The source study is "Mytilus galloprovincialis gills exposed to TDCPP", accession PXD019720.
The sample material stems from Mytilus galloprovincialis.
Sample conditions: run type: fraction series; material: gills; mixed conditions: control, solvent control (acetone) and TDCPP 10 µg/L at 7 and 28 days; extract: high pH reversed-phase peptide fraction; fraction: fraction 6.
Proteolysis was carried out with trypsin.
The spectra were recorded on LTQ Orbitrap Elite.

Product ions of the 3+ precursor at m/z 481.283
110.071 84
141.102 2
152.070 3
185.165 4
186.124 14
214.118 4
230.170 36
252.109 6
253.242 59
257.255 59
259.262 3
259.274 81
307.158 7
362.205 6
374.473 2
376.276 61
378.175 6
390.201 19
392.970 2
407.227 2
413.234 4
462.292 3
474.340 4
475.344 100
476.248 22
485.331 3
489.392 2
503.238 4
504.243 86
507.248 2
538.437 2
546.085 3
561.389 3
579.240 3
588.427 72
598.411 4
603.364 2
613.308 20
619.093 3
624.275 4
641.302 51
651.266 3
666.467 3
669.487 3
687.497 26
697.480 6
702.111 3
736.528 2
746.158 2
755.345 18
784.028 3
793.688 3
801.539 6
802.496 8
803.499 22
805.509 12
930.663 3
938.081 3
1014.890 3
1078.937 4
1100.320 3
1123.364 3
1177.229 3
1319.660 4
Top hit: [TMT6plex]-C[Carbamidomethyl]NHNVIVK[TMT6plex]
Probability: 99%
Mods: a TMT 6/10/11-plex tag on the N-terminus, carbamidomethylation on C1 and a TMT 6/10/11-plex tag on K8
Formula: C57[13C]8H110N16[15N]2O16S
Explained intensity: 64%
Cleavages seen: 7 of 7
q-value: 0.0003
From protein: SCP domain-containing protein (MGAL_10B089594, A0A8B6ETA0)
Residues: 461-468
Taxon: Mytilus galloprovincialis
Labelled peaks:
mz,ion
475.344,y2
504.243,b2
110.071,immonium H
588.427,y3
376.276,y1
641.302,b3
230.170,intact tag
687.497,y4
476.248,a2
613.308,a3
390.201,b1
755.345,b4
186.124,int(NV-CO)
378.175,b4++
252.109,int(NH)
362.205,a1
801.539,y5
624.275,b3-NH3
214.118,int(NV)
669.487,y4-H2O